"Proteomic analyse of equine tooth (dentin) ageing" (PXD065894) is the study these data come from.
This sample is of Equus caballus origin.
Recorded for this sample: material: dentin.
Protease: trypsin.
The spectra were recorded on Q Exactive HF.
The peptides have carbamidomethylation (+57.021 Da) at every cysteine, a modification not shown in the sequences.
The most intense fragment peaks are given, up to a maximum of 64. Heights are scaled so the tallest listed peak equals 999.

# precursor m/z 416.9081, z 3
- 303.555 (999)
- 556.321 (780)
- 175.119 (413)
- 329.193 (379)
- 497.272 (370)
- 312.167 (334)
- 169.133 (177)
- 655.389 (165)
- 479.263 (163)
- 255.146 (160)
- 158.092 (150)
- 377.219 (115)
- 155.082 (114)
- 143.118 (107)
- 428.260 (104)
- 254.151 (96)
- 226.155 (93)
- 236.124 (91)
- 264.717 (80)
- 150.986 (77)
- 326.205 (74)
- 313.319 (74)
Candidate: PVGSVGPVGAVGPR
Confidence in the match: almost certain, 99%
Mods: none; Formula: C55H93N17O16; Calculated monoisotopic mass: 1247.6986 Da; Matched intensity: 68%; Backbone bonds with an ion: 7 of 13; From protein: Collagen type I alpha 2 chain (COL1A2, F6RTI8); Protein positions: 981-994; Organism: Equus caballus; Observed mass: 1247.702 Da; Cleavage: one end was not made by the enzyme; Residues whose order the peaks leave open: P1-G3, S4-G6, G9-A10, G12-P13
Identified fragments:
y1: 175.119
y3: 329.193
y4: 428.260
y6: 556.321
y7: 655.389
b3: 254.151
b6: 497.272
y1-NH3: 158.092
y2-NH3: 255.146
y3-NH3: 312.167
b6-H2O: 479.263
a2: 169.133
a3: 226.155
int(GP): 155.082